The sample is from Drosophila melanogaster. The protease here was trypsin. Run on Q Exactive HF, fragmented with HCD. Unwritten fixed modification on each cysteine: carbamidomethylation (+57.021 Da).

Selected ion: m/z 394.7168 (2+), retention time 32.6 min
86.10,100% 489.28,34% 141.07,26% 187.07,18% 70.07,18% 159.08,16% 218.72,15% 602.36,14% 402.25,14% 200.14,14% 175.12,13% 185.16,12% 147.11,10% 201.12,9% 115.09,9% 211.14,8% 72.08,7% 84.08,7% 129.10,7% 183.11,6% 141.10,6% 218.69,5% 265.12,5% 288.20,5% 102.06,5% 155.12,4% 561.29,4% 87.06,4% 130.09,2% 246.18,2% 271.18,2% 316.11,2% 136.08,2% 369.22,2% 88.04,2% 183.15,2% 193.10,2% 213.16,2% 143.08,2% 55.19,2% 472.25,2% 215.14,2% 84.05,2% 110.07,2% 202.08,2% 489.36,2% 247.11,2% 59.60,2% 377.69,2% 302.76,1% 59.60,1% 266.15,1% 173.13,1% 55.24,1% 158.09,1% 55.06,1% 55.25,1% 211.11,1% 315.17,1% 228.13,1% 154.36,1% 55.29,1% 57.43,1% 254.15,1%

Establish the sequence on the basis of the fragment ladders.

Precursor m/z 394.7168 at 2+ works out to 787.419 Da neutral mass.

The y series is read from the C-terminus and starts from water plus a proton (19.018):
y1 175.12: +156.10 = R
y2 288.20: +113.08 = L/I
y3 402.25: +114.05 = N
y4 489.28: +87.03 = S
y5 602.36: +113.08 = L/I
Beyond the last y ion, up to the whole peptide (MH+): 186.07 = a mass that would fit W, or A + D, or E + G

From these steps alone: (186.07 Da)LSNLR. Mass does not tell L from I, so L stands for either.

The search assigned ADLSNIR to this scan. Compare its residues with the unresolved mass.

186.07: AD, 186.064 by calculation
Total: 787.419 Da calculated, 787.419 Da from the precursor.

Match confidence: high
Annotated peaks:
y1: 175.12
y2: 288.20
y3: 402.25
y4: 489.28
y5: 602.36
b2: 187.07
y1-NH3: 158.09
y2-NH3: 271.18
y4-NH3: 472.25
a2: 159.08
LS-CO internal: 173.13
LS-H2O internal: 183.11
NI-CO internal: 200.14
LS internal: 201.12
SN internal: 202.08
NI internal: 228.13
LSN internal: 315.17
immonium L/I: 86.10
immonium N: 87.06
immonium D: 88.04